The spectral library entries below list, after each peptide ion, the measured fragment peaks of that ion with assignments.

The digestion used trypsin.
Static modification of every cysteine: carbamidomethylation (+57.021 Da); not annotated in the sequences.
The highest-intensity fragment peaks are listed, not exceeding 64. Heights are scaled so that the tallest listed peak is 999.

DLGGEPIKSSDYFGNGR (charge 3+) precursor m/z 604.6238
129.1022 224,
136.0756 254 [immonium Y],
141.1022 39,
147.1126 53,
156.1018 17,
173.1282 21,
175.1190 50 [y1+],
183.1128 60,
183.1487 115 [internal PI-CO],
185.1644 97,
187.0707 39 [internal GE],
201.1232 999 [a2+],
211.1452 60 [internal PI],
213.1590 35,
215.1392 18,
226.1175 18,
227.1022 36 [internal EP],
229.1178 203 [b2+],
244.0920 66 [internal GGE],
244.1646 68,
286.1389 44 [b3+],
339.2401 71 [internal PIK],
341.1437 46 [internal GGEP],
343.1602 40 [b4+],
346.1806 33 [y3+],
369.1387 33,
403.2042 235 [y4+],
444.2054 17,
454.2257 39,
550.2717 166 [y5+],
565.7626 128 [y10++],
628.3289 35 [internal PIKSSD],
662.3373 62,
670.8319 261 [y12++],
706.3724 32,
707.3746 40,
711.8747 50,
713.3350 141 [y6+],
726.3437 37 [y13-H2O++],
735.3683 35,
736.3855 34,
762.4006 76,
764.3698 19,
783.3698 40 [y15-H2O++],
783.8700 44 [y15-H2O++ isotope],
791.3855 38,
792.3750 518 [y15++],
792.5430 18,
828.3606 50 [y7+],
837.4405 33,
843.9306 36,
852.4415 43,
865.4229 53,
871.4128 46,
872.4341 69,
915.3975 101 [y8+],
980.5344 38,
993.4517 20,
994.4662 139,
1002.4258 278 [y9+],
1099.5171 58 [b11+],
1107.5436 17,
1130.5190 131 [y10+],
1243.6073 33 [y11+]
Est. probability: 0.99

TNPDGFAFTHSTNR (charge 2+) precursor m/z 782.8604
107.7302 31,
110.0709 51 [immonium H],
120.0809 41 [immonium F],
129.0658 55,
129.1023 417,
130.0858 49,
136.0757 62,
143.1167 43,
147.1125 141,
171.0754 39,
171.1121 29,
175.1187 209 [y1+],
181.0607 34,
183.7435 28,
198.0877 33 [b2-H2O+],
199.0710 37 [b2-NH3+],
213.0862 48 [internal PD],
213.1581 29,
216.0982 270 [b2+],
233.1646 68,
244.1288 36,
244.1653 70,
261.1586 27,
270.1064 113 [internal PDG],
302.3548 28,
335.1490 123,
338.0978 34,
389.1830 67,
390.2073 47 [y3+],
417.2208 60,
426.2700 36,
431.7091 38 [y7++],
477.2382 177 [y4+],
560.2645 30 [y10-H2O++],
569.2765 198 [y10++],
569.7711 67,
600.8362 103,
614.2971 146 [y5+],
632.2933 33,
666.3037 187 [y12-H2O++],
675.3143 999 [y12++],
715.3488 277 [y6+],
718.3270 40,
723.8178 37 [y13-NH3++],
725.3290 30,
732.3283 66 [y13++],
737.8160 67,
764.3534 42,
765.3403 54,
766.3204 138,
773.8633 60 [parent-H2O++],
774.3870 37,
774.8394 56,
821.3499 38,
862.4070 253 [y7+],
933.4529 357 [y8+],
946.4721 34,
1081.5122 47,
1084.5955 65,
1137.5515 268 [y10+],
1252.5667 42 [y11+],
1319.6256 30,
1349.6155 301 [y12+]
Est. probability: 0.99

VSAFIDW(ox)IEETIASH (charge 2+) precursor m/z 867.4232
120.0809 542 [immonium F],
129.1024 129,
136.0756 202,
147.1123 81,
156.0765 479 [y1+],
159.0760 85 [internal SA],
159.0913 112 [immonium W],
159.1128 118 [a2+],
169.0971 450 [b2-H2O+],
175.1199 126,
185.1282 74 [internal IA],
187.1072 210 [b2+],
191.1176 228 [internal AF-CO],
195.1123 100,
201.1229 100 [internal ID-CO],
219.1124 269 [internal AF],
225.0975 105 [y2-H2O+],
229.1180 100 [internal ID],
233.1648 281 [internal FI-CO],
240.1339 999 [b3-H2O+],
243.1087 397 [y2+],
258.1452 497 [b3+],
261.1236 83,
261.1594 169 [internal FI],
298.1404 73,
306.1443 488 [internal SAF],
314.1452 500 [y3+],
318.1066 95 [internal DW(ox)],
376.1858 152 [internal FID],
377.2185 638 [a4+],
387.1995 82 [b4-H2O+],
391.2339 84,
401.2169 81,
405.2129 379 [b4+],
419.2303 212 [internal SAFI],
427.2314 233 [y4+],
431.1889 136 [internal IDW(ox)],
455.2138 87,
490.3024 123 [a5+],
518.2970 99 [b5+],
528.2787 299 [y5+],
560.2399 89,
633.3174 69 [b6+],
639.2797 77,
657.3203 272 [y6+],
752.3464 63,
768.3479 126 [y7-H2O+],
772.3130 106,
786.3616 510 [y7+],
790.3254 97,
857.4081 82,
885.3935 144,
899.4465 380 [y8+],
903.4083 79,
956.4354 78,
998.4881 70,
1083.5117 344 [y9-H2O+],
1101.5223 102 [y9+],
1107.0475 80,
1198.5326 116 [y10-H2O+],
1216.5463 708 [y10+],
1311.6058 74,
1329.6318 288 [y11+],
1476.6907 90 [y12+]
Est. probability: 0.90